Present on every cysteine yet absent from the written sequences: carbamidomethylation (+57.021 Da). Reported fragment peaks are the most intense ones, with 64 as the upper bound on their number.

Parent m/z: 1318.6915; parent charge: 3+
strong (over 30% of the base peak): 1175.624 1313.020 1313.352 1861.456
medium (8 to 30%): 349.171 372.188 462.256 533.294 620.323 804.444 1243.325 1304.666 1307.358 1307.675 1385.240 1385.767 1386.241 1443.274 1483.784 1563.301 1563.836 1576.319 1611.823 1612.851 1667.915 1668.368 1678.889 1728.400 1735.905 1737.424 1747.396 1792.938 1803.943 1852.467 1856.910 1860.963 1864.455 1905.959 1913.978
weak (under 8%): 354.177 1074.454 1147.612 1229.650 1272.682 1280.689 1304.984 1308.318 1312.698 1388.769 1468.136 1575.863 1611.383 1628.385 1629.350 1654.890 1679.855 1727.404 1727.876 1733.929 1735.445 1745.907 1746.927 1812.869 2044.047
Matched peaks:
- 349.171: y3 +DSK
- 462.256: y4 +L
- 533.294: y5 +A
- 620.323: y6 +S
- 804.444: y8 +AL
- 1385.240: y25++
- 372.188: b4
- 1746.927: b32++
- 1860.963: b34++ +LD
- 1727.876: y16-NH3
- 354.177: b4-H2O
- 1852.467: b34-NH3++
- 1312.698: precursor-H2O+++
- 1313.020: precursor-NH3+++
- 1313.352: precursor-NH3+++ M+1
- 1861.456: b34++ M+1
First choice: NLGSINTELQDVQRIMVANIEEVLQRGEALSALDSK [0.60]; alternatively something unlisted [0.40]

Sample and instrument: Sample: Homo sapiens. Cleavage enzyme: trypsin. Peptides were fragmented with HCD.